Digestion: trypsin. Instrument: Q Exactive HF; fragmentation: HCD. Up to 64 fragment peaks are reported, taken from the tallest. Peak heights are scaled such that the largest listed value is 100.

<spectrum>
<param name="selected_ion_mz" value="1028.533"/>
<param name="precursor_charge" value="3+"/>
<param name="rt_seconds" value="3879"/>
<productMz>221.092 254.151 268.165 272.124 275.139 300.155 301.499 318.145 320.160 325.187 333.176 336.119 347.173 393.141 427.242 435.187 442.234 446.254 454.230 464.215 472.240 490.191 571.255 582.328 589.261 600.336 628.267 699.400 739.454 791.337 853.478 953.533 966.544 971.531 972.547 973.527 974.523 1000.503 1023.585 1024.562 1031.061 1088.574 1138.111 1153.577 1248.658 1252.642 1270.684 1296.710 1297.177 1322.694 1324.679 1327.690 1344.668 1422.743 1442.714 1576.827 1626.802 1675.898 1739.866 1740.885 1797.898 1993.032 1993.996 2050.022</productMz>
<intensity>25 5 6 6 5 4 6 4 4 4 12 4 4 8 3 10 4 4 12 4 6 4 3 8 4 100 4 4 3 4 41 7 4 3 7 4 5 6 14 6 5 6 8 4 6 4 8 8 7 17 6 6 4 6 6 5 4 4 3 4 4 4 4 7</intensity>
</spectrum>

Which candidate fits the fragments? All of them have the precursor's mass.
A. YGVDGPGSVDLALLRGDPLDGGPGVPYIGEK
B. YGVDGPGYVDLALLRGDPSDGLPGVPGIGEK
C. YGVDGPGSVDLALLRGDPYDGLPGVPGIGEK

YGVDGPGYVDLALLRGDPSDGLPGVPGIGEK (B). The counts of b and y ions that match are 7 for A, 16 for B and 13 for C.

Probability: 99%
Matched peaks: {"y3": 333.176, "y4": 446.254, "y6": 600.336, "y7": 699.400, "y9": 853.478, "y9 2+": 427.242, "y11": 1023.585, "y14": 1322.694, "y20 2+": 974.523, "y21 2+": 1031.061, "y22 2+": 1088.574, "y23 2+": 1138.111, "b2": 221.092, "b3": 320.160, "b4": 435.187, "b6": 589.261, "y6-H2O": 582.328, "b6-H2O": 571.255, "b7-H2O": 628.267, "b8-H2O": 791.337, "internal-PGV": 254.151, "internal-GLP": 268.165, "internal-GVD": 272.124, "internal-DLA": 300.155, "internal-PGY": 318.145, "internal-GLPG": 325.187, "internal-PGIGE": 454.230}